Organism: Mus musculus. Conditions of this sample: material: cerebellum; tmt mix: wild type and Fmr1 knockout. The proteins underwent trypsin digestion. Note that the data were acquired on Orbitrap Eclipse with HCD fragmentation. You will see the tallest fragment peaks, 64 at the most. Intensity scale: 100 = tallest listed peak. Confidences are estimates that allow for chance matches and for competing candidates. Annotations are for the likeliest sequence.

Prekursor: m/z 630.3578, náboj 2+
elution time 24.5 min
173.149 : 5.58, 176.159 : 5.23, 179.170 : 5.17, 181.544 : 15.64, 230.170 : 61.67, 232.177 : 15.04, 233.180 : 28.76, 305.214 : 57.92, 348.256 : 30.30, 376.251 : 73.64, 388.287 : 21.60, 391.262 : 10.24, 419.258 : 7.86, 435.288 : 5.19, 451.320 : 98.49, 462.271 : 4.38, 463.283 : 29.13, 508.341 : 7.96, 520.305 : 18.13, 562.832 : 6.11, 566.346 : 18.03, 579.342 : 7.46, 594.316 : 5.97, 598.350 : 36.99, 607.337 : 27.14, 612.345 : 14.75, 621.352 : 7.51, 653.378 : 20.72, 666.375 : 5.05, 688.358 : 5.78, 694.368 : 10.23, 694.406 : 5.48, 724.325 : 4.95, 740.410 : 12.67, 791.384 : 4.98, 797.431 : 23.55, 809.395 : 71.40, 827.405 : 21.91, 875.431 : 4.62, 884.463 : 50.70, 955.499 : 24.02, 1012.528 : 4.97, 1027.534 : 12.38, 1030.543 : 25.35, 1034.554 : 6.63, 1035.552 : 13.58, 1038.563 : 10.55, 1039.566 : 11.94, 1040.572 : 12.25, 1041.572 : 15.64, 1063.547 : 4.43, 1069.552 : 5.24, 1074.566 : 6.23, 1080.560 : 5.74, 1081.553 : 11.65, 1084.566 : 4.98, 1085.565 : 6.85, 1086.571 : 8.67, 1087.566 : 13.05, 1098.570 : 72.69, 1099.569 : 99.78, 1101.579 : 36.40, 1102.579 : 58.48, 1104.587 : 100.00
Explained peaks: y1 at 451.320; y2 at 566.346; y3 at 653.378; y4 at 740.410; y5 at 797.431; y6 at 884.463; b1 at 376.251; b2 at 463.283; b3 at 520.305; b4 at 607.337; b5 at 694.368; b6 at 809.395; b6-H2O at 791.384; a1 at 348.256; a2 at 435.288; a4 at 579.342; a5 at 666.375; precursor-H2O^2 at 621.352; intact tag at 305.214
Candidate: (tmtpro)-ASGSSDK(tmtpro) (0.99)
Precursor error: -0.3 ppm
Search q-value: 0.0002
Source protein: WD repeat-containing protein 7 (Wdr7, Q920I9)
Location: 723-729
Order not shown by the fragments: none